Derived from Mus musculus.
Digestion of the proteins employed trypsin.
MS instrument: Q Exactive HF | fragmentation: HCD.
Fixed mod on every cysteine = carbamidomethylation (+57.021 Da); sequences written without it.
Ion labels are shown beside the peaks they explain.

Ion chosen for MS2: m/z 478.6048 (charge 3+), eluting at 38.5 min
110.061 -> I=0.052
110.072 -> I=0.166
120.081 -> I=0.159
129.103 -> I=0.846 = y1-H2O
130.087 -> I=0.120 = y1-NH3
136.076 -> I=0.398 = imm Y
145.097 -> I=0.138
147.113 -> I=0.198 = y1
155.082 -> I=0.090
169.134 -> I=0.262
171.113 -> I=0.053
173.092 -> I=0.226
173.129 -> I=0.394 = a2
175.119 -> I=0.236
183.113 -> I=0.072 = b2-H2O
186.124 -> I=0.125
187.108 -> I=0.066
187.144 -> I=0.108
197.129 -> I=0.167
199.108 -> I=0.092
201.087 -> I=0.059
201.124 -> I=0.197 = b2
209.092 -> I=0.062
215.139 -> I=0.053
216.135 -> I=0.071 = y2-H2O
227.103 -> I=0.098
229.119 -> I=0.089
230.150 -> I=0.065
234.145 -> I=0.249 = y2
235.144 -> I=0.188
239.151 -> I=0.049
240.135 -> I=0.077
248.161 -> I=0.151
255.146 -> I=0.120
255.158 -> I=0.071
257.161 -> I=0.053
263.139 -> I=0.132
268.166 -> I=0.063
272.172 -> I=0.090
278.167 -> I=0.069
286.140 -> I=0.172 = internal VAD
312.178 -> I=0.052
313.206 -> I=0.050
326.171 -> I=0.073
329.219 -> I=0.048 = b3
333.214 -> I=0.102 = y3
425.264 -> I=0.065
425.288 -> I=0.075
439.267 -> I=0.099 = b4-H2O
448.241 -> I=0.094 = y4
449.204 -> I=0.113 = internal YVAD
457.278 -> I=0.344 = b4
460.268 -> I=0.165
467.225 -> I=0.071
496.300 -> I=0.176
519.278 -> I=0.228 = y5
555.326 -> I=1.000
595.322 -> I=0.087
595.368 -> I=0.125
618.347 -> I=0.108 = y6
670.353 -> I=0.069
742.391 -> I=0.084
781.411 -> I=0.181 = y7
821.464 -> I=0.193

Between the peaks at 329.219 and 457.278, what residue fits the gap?
The distance between the peaks is 128.059, which fits the residue mass of glutamine (Q), 128.059.

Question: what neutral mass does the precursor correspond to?
First m/z − 1.00728, then × 3: 1432.793 Da.

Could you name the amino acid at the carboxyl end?
Residue: lysine (K).

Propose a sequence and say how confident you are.
1) TVKQPVYVADVSK (very high, 99%)

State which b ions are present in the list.
b2, b3 and b4.